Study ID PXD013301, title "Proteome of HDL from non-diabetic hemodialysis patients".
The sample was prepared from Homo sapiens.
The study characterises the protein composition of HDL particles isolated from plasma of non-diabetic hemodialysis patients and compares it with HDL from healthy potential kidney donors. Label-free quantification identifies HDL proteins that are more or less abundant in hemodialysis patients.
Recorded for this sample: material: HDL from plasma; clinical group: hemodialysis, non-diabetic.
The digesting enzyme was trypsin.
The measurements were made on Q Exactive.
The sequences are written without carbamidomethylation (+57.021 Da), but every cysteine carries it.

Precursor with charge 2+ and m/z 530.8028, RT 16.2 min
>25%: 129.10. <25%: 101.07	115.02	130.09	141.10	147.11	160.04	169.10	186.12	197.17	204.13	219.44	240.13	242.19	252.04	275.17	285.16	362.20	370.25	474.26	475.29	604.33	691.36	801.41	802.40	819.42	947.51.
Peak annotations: none
Best candidate: no confident match